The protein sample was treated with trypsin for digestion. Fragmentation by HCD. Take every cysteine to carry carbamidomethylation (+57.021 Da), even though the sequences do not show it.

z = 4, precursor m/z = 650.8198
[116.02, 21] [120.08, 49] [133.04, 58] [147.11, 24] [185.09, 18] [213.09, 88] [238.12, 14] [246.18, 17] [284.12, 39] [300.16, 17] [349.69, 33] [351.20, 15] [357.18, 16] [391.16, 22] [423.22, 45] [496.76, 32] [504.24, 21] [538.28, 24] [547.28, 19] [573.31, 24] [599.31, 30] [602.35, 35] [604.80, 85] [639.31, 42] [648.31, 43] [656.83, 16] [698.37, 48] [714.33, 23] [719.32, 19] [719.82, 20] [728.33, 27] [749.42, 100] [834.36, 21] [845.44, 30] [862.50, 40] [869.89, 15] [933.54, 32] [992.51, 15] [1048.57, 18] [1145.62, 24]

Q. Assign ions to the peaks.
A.
- y6+, 749.42
- int. PD, 213.09
- b10++, 604.80
- immonium C(cam), 133.04
- immonium F, 120.08
- b6+, 698.37
- b7++, 423.22
- b11++, 648.31
- b11-H2O++, 639.31
- y7+, 862.50
- int. PDA, 284.12
- y5+, 602.35
- b6++, 349.69
- b8++, 496.76
- y8+, 933.54
- b5+, 599.31
- b7+, 845.44
- b12++, 728.33
- b9-H2O++, 538.28
- y10+, 1145.62
- y10++, 573.31
- y1+, 147.11
- int. FNE, 391.16
- b14++, 834.36
- int. LFNE, 504.24
- b12-H2O++ iso1, 719.82
- b9++, 547.28
- b12-H2O++, 719.32
- int. PD-CO, 185.09
- y9+, 1048.57
- b5++, 300.16
- y2+, 246.18
- int. NEL, 357.18
- b8+, 992.51
- b15++, 869.89

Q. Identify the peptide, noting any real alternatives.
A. YRAAHVFFTDSCPDALFNELVK (almost certain, 99%)

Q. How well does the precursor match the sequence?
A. The calculated m/z comes out at 650.8205, for an error of -1.1 ppm.

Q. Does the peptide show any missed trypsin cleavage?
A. Missed cleavages: 1; C-terminal to R2.